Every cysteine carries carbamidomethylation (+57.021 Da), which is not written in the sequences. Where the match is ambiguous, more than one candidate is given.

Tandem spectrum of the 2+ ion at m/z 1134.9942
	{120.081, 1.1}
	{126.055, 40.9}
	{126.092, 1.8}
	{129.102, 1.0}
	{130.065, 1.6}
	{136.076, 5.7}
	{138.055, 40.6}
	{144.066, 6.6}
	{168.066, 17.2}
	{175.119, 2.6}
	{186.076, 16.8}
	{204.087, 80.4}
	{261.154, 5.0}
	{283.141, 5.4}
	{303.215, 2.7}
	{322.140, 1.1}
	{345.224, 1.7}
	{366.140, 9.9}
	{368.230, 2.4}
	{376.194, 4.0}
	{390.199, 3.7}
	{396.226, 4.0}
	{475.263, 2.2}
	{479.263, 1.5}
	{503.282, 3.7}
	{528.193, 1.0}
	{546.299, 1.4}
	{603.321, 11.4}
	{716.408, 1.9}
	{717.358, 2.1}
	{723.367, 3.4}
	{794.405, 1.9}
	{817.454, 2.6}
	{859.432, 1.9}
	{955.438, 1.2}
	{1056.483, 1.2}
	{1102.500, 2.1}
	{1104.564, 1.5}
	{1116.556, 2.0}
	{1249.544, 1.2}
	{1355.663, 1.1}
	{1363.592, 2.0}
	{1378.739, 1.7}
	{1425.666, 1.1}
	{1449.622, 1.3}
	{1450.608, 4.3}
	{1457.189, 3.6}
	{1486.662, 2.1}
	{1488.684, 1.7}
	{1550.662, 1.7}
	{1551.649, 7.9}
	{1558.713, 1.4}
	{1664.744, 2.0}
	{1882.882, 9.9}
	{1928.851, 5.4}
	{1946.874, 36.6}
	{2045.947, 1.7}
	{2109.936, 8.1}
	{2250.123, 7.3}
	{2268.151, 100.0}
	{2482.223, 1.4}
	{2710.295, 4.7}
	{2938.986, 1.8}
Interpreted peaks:
y18 1946.87
y19 2109.94
y14 1551.65
imm(Y) 136.08
y18-H2O 1928.85
y3 261.15
y13 1450.61
y5 503.28
y4 390.20
y7 723.37
prec-CH4SO++ 1102.50
b7 717.36
y15 1664.74
y12 1363.59
y8 794.41
b3 322.14
imm(F) 120.08
y1-H2O 129.10
Peptide candidates:
  SAYPGQITSN[Deamidated]M[Oxidation]FCAGYLEGGK picked at isotope +1 | 90%
Modifications: deamidation on N10 and oxidation on M11
Chemical formula: C98H146N24O34S2
Calculated monoisotopic mass: 2266.9875 Da
Intensity explained: 19%
Cleavages seen: 11 of 20
From protein: Serine protease 1 (PRSS1, P00760)

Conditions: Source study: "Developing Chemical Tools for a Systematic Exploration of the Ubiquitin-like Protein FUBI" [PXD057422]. The biological material was derived from Homo sapiens. Experimental condition: strain: HEK293T; material: cell lysate pulldown; extract: neutravidin affinity pulldown. The peptides come from proteins digested with trypsin. MS instrument: Orbitrap Exploris 480. The peak lists were processed by MaxQuant, which moves fragments of known charge to their 1+ m/z.